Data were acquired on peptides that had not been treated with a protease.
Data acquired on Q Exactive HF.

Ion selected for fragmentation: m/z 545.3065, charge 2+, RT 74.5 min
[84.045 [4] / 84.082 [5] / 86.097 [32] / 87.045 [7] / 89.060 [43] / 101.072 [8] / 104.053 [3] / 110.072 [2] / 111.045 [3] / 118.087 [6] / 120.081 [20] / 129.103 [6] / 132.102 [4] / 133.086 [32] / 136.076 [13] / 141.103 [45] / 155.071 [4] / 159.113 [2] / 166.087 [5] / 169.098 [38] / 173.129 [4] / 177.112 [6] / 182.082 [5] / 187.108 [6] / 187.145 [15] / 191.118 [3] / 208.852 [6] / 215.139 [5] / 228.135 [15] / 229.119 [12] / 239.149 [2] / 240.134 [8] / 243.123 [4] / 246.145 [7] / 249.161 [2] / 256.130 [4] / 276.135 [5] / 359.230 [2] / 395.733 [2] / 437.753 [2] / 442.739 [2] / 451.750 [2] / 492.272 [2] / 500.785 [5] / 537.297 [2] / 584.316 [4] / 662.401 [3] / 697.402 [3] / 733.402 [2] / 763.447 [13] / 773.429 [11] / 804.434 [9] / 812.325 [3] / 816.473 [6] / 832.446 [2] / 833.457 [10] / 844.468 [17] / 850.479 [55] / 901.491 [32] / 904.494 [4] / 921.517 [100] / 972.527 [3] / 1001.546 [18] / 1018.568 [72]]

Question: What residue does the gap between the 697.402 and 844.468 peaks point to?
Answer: Subtraction gives 147.066, which matches the residue mass of phenylalanine (F) (147.068).

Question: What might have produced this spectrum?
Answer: APASTRLFQV
Est. probability: 99%

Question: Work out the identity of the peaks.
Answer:
ion	m/z
y1 +V	118.087
y2 +Q	246.145
y5 +RLF	662.401
y6 +T	763.447
y7 +S	850.479
y8 +A	921.517
y9 +P	1018.568
b2 +AP	169.098
b3 +A	240.134
b6 +STR	584.316
b7 +L	697.402
b8 +F	844.468
b9 +Q	972.527
y2-H2O	228.135
y2-NH3	229.119
y7-NH3	833.457
y8-NH3	904.494
y9-NH3	1001.546
y9-H2O++	500.785
a2	141.103
a8	816.473
int(PAS)	256.130
int(FQ)	276.135
imm. Q-NH3	84.045
imm. L/I	86.097
imm. Q	101.072
imm. F	120.081

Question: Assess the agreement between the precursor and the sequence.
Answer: Computed m/z 545.3062, giving +0.6 ppm error.

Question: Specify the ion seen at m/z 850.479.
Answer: m/z 850.479: y7, the last 7 residues (STRLFQV), charge 1+.

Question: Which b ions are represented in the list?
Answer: b2, b3, b6, b7, b8 and b9.

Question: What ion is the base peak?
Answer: It is y8 at m/z 921.517: the last 8 residues (ASTRLFQV), charge 1+.